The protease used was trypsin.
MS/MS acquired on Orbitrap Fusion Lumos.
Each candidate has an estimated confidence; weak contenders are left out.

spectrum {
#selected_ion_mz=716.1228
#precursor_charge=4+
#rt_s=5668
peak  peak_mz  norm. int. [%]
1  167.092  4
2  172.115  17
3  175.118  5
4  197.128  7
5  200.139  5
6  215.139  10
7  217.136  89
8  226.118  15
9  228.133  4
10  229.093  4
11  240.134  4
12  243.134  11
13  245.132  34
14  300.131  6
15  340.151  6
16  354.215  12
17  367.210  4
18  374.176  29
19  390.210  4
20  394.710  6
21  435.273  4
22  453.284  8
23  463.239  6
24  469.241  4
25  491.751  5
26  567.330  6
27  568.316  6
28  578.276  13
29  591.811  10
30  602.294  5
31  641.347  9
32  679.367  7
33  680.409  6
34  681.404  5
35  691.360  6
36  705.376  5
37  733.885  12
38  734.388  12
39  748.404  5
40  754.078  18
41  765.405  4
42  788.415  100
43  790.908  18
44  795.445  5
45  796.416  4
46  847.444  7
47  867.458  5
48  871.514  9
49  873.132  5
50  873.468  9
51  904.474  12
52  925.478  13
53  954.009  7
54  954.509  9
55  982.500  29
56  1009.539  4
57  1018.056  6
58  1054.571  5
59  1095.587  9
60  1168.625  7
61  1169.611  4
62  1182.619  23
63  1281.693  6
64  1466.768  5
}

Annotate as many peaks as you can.
- y1 +R, 175.118
- y4 +SGA, 390.210
- y6 +GM, 578.276
- y7 +I, 691.360
- y8 +P, 788.415
- y8++, 394.710
- y9 +H, 925.478
- y9++, 463.239
- y10 +G, 982.500
- y10++, 491.751
- y11 +L, 1095.587
- y12 +S, 1182.619
- y12++, 591.811
- y15++ +GAV, 705.376
- y16 +G, 1466.768
- y16++, 733.885
- y18++ +IN, 847.444
- y19++ +N, 904.474
- y20++ +V, 954.009
- y21++ +K, 1018.056
- y23+++ +PQ, 754.078
- y26+++ +EID, 873.132
- b2 +ML, 245.132
- b3 +E, 374.176
- b5 +ID, 602.294
- b9, 1054.571
- b10 +N, 1168.625
- b11 +I, 1281.693
- b11++, 641.347
- b15++, 790.908
- y21-NH3++, 1009.539
- b8-H2O++, 469.241
- a2, 217.136
- prec+++, 954.509
- int. LE-CO, 215.139
- int. PQ, 226.118
- int. NGG, 229.093
- int. LE, 243.134
- int. NGGA, 300.131
- int. PQK, 354.215
- int. PQKV, 453.284
- int. PQKVN, 567.330
- y16++ 13C, 734.388
- y26+++ 13C, 873.468

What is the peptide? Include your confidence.
MLEIDPQKVNINGGAVSLGHPIGMSGAR
Probability correct: 99%

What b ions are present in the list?
b2, b3, b5, b9, b10, b11 and b15.

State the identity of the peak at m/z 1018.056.
The peak at m/z 1018.056 is assigned to y21++, which represents the last 21 residues (KVNINGGAVSLGHPIGMSGAR), charge 2+.

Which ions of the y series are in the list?
y1, y4, y6, y7, y8, y9, y10, y11, y12, y15, y16, y18, y19, y20, y21, y23 and y26.

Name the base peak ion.
m/z 788.415 = y8; the last 8 residues (PIGMSGAR), charge 1+.